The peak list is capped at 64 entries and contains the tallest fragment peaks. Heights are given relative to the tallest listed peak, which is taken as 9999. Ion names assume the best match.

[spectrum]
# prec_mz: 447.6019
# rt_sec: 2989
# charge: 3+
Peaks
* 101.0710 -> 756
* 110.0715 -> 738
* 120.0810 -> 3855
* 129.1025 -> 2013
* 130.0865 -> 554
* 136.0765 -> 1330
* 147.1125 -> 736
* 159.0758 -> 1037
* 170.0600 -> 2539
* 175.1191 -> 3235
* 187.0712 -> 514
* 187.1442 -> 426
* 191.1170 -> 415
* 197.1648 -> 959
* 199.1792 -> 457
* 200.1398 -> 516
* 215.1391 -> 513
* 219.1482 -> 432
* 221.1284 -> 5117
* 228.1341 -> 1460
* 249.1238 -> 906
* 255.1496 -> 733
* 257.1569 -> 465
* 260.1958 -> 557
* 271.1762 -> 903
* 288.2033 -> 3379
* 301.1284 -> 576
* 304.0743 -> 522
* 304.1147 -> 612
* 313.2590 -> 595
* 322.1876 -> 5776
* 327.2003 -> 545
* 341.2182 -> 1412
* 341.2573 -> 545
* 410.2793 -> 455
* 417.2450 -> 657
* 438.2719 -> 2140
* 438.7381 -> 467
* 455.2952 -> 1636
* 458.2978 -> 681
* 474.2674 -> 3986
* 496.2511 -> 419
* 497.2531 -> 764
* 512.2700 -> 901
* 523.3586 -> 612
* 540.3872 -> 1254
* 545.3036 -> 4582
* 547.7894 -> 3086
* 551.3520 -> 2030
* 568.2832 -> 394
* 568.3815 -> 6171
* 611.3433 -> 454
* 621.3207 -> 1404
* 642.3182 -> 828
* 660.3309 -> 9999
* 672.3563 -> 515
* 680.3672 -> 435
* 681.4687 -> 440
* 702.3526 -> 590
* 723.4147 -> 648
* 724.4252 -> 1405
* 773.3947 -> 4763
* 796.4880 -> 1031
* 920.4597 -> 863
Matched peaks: y1 at 175.1191 | y2 at 288.2033 | y3 at 417.2450 | y4 at 474.2674 | y5 at 545.3036 | y6 at 660.3309 | b3 at 341.2573 | b4 at 455.2952 | b5 at 568.3815 | b6 at 681.4687 | b7 at 796.4880 | y2-NH3 at 271.1762 | y6-H2O at 642.3182 | b4-NH3 at 438.2719 | b4-H2O^2 at 219.1482 | b5-NH3 at 551.3520 | a3 at 313.2590 | a5 at 540.3872 | internal DA-CO at 159.0758 | internal DA at 187.0712 | internal IN-CO at 200.1398 | internal IN at 228.1341 | internal VIN at 327.2003 | internal INL at 341.2182
Ranking:
#1 KVINLLDAGELR 0.99
PTMs: none; Molecular formula: C59H105N17O18; Calculated monoisotopic mass: 1339.7823 Da; Share of listed intensity explained: 50%; Bonds covered: 9 of 11; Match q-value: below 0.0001

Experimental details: The sample originates from Maribacter sp. MAR_2009_72. The sample: strain: MAR_2009_72 (DSM 29384); material: cells; medium: HaHa_100V with 0.3 g/L casamino acids; treatment: galactose; dose: 2 g/L; time: harvest at OD600 0.25. The sample was digested using trypsin. Instrument and fragmentation method: Q Exactive HF, HCD.